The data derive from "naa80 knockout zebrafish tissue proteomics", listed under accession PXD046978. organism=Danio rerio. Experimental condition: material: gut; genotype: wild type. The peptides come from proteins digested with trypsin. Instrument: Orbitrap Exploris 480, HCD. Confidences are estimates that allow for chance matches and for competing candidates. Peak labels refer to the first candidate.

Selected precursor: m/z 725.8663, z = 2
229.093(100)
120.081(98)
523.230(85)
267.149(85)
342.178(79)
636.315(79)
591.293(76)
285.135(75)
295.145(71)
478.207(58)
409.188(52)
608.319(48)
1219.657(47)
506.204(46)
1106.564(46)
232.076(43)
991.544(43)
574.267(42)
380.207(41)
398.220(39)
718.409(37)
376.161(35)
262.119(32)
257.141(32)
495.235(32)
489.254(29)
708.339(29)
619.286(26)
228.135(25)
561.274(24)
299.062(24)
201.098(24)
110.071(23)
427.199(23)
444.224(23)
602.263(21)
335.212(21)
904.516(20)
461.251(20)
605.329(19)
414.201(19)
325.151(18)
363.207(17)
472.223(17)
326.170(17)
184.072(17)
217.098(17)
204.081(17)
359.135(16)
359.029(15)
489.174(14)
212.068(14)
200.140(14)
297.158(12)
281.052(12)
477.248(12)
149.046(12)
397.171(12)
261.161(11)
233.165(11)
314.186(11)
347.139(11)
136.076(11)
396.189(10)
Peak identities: 605.329 -> y5 | 718.409 -> y6 +I | 904.516 -> y8 +SV | 991.544 -> y9 +S | 1106.564 -> y10 +D | 1219.657 -> y11 +L | 232.076 -> b2 +AC[+57.0215] | 204.081 -> a2
Best candidate: AC[+57.0215]LDSSVITESLR (90%)
PTMs: carbamidomethylation on C2
Formula: C59H103N17O23S
Calculated mass: 1449.7133 Da
Precursor mass error: +3.2 ppm
Cleavages seen: 6 of 12
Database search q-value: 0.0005
Species: Danio rerio
Precursor neutral mass: 1449.718 Da
Residues whose order the peaks leave open: A1-C2, S6-V7, T9-R13